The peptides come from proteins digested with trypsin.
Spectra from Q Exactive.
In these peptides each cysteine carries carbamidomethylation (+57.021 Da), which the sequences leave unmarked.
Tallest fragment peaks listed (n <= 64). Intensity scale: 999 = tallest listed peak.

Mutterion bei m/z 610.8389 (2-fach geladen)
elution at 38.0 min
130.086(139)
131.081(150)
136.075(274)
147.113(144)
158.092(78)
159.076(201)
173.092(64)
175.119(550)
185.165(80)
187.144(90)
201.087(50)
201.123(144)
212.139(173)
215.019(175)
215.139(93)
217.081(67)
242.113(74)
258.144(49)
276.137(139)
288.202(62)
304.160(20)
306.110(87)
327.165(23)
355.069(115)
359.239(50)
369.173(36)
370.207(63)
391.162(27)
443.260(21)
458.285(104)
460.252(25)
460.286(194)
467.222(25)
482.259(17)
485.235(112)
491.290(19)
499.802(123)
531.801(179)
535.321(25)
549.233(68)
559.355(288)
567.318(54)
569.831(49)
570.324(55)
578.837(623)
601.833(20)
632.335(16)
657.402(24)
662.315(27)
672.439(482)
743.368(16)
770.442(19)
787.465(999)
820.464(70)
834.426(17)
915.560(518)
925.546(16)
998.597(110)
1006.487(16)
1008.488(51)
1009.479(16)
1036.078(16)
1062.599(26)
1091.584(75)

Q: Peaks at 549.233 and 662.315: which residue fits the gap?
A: Observed difference: 113.082. Matching residue: leucine or isoleucine (L/I). Residue mass: 113.084.

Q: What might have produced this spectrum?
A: SAM(+15.99)KDIVTAIR
How sure: firm
Also possible: n/a

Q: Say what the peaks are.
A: a2 = 131.081; y1-NH3 = 158.092; b2 = 159.076; int. TA = 173.092; y1 = 175.119; int. VT = 201.123; b3-CH4SO = 242.113; int. M(+15.99)K = 276.137; y2 = 288.202; b3 = 306.110; y3 = 359.239; b4-CH4SO = 370.207; int. M(+15.99)KD = 391.162; y4-NH3 = 443.260; y8++ = 458.285; y4 = 460.286; b5-CH4SO = 485.235; y9-CH4SO++ = 499.802; y9++ = 531.801; y10-CH4SO++ = 535.321; b5 = 549.233; y5 = 559.355; y10++ = 567.318; prec-CH4SO++ = 578.837; prec-H2O++ = 601.833; b6 = 662.315; y6 = 672.439; b7-H2O = 743.368; y7-NH3 = 770.442; y7 = 787.465; y8 = 915.560; y9-CH4SO = 998.597; y9 = 1062.599